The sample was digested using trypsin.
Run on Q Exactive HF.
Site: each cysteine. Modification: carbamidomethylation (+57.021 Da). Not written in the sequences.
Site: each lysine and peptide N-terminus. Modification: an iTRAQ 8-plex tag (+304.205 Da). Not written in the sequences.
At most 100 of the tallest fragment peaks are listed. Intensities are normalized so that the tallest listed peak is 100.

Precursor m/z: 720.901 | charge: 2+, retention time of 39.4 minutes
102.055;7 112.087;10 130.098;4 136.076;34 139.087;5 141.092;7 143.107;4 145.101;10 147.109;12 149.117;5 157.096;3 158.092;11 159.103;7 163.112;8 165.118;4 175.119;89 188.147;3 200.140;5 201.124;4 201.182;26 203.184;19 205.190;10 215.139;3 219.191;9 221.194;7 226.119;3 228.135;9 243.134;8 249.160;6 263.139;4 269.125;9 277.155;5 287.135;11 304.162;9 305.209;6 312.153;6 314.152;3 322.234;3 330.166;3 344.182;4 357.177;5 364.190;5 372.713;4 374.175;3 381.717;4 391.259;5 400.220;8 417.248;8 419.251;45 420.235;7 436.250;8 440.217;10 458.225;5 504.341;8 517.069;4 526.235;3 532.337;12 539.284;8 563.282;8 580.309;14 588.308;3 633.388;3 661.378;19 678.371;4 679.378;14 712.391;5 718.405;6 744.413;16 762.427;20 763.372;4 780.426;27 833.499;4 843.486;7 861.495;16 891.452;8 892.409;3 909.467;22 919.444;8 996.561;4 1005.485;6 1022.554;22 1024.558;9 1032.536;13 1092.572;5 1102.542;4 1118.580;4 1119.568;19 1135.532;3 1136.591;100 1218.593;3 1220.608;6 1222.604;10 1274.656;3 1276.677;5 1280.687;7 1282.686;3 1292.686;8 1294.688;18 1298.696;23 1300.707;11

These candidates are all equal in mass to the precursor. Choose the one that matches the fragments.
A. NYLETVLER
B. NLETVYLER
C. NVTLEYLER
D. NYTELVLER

NLETVYLER, listed as B. Matched b and y ion counts: 6 for A, 14 for B, 8 for C and 6 for D.

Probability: 0.99
Fragment assignments: y1 at 175.119, y2 at 304.162, y3 at 417.248, y4 at 580.309, y5 at 679.378, y6 at 780.426, y7 at 909.467, y8 at 1022.554, b1 at 419.251, b2 at 532.337, b3 at 661.378, b4 at 762.427, b5 at 861.495, b6 at 1024.558, y1-17 at 158.092, y2-17 at 287.135, y3-17 at 400.220, y4-17 at 563.282, y6-18(2+) at 381.717, y7-18 at 891.452, b4-18 at 744.413, b5-18 at 843.486, a1 at 391.259, a2 at 504.341, a3 at 633.388, a5 at 833.499, a6 at 996.561, prec-17(2+) at 712.391, int TV at 201.124, int LE-28 at 215.139, int LE at 243.134, int YL-28 at 249.160, int VY at 263.139, int YL at 277.155, int ETV-18 at 312.153, int ETV at 330.166, int LET at 344.182, int TVY at 364.190, imm E at 102.055, imm R-17 at 112.087, imm Y at 136.076